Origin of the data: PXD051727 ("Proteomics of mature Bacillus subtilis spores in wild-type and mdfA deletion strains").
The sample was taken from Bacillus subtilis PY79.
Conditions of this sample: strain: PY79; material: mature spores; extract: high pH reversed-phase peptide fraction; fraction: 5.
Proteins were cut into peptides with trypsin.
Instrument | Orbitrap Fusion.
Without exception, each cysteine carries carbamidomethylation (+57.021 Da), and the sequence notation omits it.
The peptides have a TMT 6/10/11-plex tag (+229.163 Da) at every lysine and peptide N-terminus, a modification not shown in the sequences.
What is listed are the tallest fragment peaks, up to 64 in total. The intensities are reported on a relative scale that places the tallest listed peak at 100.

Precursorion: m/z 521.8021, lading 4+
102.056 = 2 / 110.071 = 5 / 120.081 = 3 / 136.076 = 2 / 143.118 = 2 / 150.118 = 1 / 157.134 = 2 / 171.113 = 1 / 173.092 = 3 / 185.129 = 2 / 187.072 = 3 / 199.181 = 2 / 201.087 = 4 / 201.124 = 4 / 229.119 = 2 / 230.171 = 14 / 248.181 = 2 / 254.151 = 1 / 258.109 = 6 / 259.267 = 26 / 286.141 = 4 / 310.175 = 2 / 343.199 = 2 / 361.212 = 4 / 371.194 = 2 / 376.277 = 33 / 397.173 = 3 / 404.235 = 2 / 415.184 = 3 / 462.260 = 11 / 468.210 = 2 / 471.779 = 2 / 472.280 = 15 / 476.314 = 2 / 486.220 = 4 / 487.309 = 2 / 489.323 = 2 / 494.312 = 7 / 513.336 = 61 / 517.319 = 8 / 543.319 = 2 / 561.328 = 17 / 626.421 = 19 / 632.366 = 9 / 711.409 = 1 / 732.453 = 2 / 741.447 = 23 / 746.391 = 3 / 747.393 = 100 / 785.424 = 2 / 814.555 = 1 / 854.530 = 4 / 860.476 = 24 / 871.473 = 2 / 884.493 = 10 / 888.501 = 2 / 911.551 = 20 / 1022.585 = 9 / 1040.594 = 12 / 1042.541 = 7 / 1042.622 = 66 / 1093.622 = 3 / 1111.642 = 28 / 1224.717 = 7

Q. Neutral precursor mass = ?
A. 2083.179 Da, from (m/z − 1.00728) × 4.

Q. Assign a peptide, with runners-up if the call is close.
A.
#1 MTVADIIAEGLDIHK (0.99)

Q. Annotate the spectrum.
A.
376.277,y1
513.336,y2
626.421,y3
741.447,y4
854.530,y5
911.551,y6
1040.594,y7
1111.642,y8
1224.717,y9
361.212,b1
462.260,b2
561.328,b3
632.366,b4
747.393,b5
860.476,b6
1022.585,y7-H2O
1093.622,y8-H2O
543.319,b3-H2O
143.118,internal VA-CO
157.134,internal IA-CO
171.113,internal VA
173.092,internal AE-CO
185.129,internal IA
187.072,internal AD
201.087,internal AE
201.124,internal TV
229.119,internal DI
258.109,internal AEG
286.141,internal VAD
371.194,internal IAEG
415.184,internal EGLD
102.056,imm E
110.071,imm H
230.171,intact tag

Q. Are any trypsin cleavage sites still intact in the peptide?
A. None present.